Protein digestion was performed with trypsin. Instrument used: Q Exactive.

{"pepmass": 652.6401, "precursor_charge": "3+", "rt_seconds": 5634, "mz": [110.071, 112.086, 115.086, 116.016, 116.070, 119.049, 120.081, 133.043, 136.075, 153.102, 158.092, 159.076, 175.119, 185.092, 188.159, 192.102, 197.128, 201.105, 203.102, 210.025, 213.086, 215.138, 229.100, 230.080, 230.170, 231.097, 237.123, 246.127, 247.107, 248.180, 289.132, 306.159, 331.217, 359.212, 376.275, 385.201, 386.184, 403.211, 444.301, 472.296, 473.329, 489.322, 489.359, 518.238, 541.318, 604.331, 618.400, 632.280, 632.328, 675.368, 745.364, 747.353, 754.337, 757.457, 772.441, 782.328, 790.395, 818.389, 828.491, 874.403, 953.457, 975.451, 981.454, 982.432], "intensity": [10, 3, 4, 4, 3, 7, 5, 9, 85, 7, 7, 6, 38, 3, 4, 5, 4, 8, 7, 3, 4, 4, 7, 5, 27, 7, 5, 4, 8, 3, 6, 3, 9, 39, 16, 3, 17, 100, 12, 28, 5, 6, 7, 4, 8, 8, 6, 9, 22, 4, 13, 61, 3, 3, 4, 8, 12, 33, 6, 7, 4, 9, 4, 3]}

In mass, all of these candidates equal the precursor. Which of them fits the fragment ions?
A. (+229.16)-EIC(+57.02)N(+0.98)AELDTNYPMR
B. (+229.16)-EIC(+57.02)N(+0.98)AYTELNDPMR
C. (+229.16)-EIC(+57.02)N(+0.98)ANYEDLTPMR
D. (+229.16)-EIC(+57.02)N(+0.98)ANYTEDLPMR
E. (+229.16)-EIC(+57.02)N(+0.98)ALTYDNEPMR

B fits best.

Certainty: 0.99
Peak labels: 112.086 -> Imm-R-NH3 | 133.043 -> Imm-C(cam) | 136.075 -> Imm-Y | 158.092 -> y1-NH3 | 175.119 -> y1 | 185.092 -> int DP-CO | 201.105 -> int PM-CO | 203.102 -> int TE-CO | 213.086 -> int DP | 229.100 -> int PM | 230.170 -> intact tag | 231.097 -> int TE | 289.132 -> y2-NH3 | 306.159 -> y2 | 331.217 -> a1 | 359.212 -> b1 | 385.201 -> y3-H2O | 386.184 -> y3-NH3 | 403.211 -> y3 | 444.301 -> a2 | 472.296 -> b2 | 518.238 -> y4 | 604.331 -> a3 | 632.280 -> y5 | 632.328 -> b3 | 745.364 -> y6 | 747.353 -> b4 | 790.395 -> a5 | 818.389 -> b5 | 874.403 -> y7 | 953.457 -> a6 | 975.451 -> y8 | 981.454 -> b6